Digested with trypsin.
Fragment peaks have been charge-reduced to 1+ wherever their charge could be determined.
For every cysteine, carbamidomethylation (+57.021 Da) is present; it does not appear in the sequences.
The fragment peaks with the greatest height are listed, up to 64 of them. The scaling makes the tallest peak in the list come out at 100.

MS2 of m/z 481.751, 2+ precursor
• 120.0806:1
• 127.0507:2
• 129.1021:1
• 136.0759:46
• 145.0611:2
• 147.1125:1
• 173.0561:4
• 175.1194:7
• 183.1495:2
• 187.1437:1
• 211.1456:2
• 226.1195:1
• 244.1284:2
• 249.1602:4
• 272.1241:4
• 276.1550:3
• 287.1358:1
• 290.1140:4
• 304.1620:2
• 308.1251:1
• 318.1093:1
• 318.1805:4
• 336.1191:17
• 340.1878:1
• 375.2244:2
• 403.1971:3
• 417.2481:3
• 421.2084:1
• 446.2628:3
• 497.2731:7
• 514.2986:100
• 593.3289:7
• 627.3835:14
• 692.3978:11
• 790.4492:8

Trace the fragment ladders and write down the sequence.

The precursor sits at m/z 481.751 with charge 2+, so the neutral mass is 961.487 Da.

y fragments, read from the C-terminus, starting with one water and one proton (19.018):
y1 175.1194: +156.1016 = R
y2 304.1620: +129.0426 = E
y3 417.2481: +113.0861 = L/I
y4 514.2986: +97.0505 = P
y5 627.3835: +113.0849 = L/I
y6 790.4492: +163.0657 = Y
Beyond the last y ion, up to the whole peptide (MH+): 172.05 = maybe D + G; order not shown

The b ions, taken from the N-terminus, build up from a proton (1.007):
b2 173.0561: +172.0488 = maybe D + G; order not shown
b3 336.1191: +163.0630 = Y

Result: [gap 172.0488]YLPLER, incomplete where a mass is shown. I and L are not distinguished.

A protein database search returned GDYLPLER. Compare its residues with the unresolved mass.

- GD: calculated 172.048, observed 172.0488
Calculated mass 961.487 Da; observed 961.487 Da.

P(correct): 99%
Ion assignments:
y4+: 514.30
immonium Y: 136.08
b3+: 336.12
y5+: 627.38
y6+: 790.45
y4-NH3+: 497.27
y1+: 175.12
b2+: 173.06
y3+: 417.25
a2+: 145.06
int. LP-CO: 183.15
int. LP: 211.15
y2+: 304.16
int. PLE: 340.19
y2-NH3+: 287.14
a3+: 308.13
b3-H2O+: 318.11